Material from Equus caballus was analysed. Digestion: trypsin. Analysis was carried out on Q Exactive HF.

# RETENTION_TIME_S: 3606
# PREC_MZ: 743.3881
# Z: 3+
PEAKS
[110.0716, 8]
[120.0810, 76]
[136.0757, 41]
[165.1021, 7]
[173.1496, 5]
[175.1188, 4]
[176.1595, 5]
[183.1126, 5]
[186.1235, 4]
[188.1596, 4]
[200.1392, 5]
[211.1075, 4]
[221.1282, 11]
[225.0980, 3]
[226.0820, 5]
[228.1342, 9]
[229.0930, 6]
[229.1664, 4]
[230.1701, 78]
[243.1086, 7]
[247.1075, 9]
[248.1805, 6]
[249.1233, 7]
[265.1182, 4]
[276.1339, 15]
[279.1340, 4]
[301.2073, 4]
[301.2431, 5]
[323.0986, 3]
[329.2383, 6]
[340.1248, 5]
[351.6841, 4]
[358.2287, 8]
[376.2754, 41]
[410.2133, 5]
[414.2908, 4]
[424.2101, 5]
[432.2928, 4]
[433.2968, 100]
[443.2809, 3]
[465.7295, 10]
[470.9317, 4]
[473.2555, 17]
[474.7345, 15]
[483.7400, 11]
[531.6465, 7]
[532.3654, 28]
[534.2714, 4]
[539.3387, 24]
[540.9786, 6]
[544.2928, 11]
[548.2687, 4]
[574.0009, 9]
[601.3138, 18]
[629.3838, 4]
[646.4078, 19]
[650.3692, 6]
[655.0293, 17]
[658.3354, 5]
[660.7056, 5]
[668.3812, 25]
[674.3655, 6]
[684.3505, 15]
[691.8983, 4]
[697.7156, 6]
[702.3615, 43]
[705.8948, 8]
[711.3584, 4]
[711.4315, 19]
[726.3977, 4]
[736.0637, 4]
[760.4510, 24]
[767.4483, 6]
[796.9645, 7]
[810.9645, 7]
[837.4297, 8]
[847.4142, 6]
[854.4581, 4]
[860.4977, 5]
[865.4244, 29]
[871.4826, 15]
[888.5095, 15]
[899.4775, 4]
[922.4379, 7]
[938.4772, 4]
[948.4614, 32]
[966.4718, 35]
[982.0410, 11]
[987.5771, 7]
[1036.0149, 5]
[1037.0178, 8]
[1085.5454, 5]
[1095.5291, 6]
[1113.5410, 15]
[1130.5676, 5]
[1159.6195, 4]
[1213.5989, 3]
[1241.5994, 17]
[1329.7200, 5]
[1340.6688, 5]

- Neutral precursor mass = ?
  Evaluating 3 × (m/z − 1.00728) gives 2227.142 Da.

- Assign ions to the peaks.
  376.2754: y1, 433.2968: y2, 532.3654: y3, 646.4078: y4, 760.4510: y5, 888.5095: y6, 987.5771: y7, 358.2287: b1, 473.2555: b2, 544.2928: b3, 601.3138: b4, 702.3615: b5, 865.4244: b6, 966.4718: b7, 1113.5410: b8, 1241.5994: b9, 1340.6688: b10, 629.3838: y4-NH3, 871.4826: y6-NH3, 684.3505: b5-H2O, 847.4142: b6-H2O, 948.4614: b7-H2O, 1095.5291: b8-H2O, 674.3655: a5, 837.4297: a6, 938.4772: a7, 1085.5454: a8, 1213.5989: a9, 200.1392: internal QV-CO, 221.1282: internal TF-CO, 228.1342: internal QV, 229.0930: internal NN, 243.1086: internal QN, 247.1075: internal TY-H2O, 249.1233: internal TF, 265.1182: internal TY, 276.1339: internal FQ, 120.0810: Imm-F, 136.0757: Imm-Y, 230.1701: intact tag

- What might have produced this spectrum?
  (+229.16)-QDAGTYTFQVQNNVGK(+229.16)
How sure: confident, 99%
Could also be: none close

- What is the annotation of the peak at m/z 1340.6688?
  The signal at m/z 1340.6688 is annotated b10: the first 10 residues (QDAGTYTFQV), charge 1+.

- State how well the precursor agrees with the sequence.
  Since the calculated m/z is 743.3952, the error works out to -9.6 ppm.

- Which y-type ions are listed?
  y1, y2, y3, y4, y5, y6 and y7.